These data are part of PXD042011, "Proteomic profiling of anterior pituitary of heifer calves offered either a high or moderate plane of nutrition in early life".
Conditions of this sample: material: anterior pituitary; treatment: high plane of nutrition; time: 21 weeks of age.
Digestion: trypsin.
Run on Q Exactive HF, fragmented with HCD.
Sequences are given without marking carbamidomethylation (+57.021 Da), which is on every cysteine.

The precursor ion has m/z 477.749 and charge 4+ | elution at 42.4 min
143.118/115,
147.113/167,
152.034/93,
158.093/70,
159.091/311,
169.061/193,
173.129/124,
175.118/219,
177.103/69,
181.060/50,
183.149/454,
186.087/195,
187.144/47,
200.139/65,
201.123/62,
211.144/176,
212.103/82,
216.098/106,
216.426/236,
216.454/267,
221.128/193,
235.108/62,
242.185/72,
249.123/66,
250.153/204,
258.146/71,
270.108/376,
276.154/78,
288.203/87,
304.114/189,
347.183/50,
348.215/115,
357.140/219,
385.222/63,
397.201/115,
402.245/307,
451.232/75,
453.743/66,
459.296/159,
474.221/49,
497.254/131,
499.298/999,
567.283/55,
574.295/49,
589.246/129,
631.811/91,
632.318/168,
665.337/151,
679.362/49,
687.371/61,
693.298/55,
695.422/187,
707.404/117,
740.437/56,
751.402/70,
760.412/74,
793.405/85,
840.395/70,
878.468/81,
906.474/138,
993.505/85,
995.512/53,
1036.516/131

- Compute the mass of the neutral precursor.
  Taking the proton mass 1.00728 off the m/z and then multiplying by 4 gives 1906.967 Da.

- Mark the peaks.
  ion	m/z
y1 +R	175.118
y2 +L	288.203
y3 +N	402.245
y4 +P	499.298
y4(2+)	250.153
b5	665.337
b6(2+) +Q	397.201
b7 +I	906.474
b7(2+)	453.743
b8 +S	993.505
b8(2+)	497.254
b10(2+) +PG	574.295
b11(2+) +D	631.811
y1-17	158.093
y3-17	385.222
int(PGD)	270.108
int(SPGD)	357.140

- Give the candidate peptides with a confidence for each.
  IEREHQISPGDFPNLR, probability 99%

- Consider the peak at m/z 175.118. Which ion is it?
  The m/z 175.118 peak is y1, meaning the last residue (R), charge 1+.

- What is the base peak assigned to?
  The ion y4 accounts for m/z 499.298: the last 4 residues (PNLR), charge 1+.

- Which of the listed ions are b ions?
  b5, b6, b7, b8, b10 and b11.

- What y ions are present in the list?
  y1, y2, y3 and y4.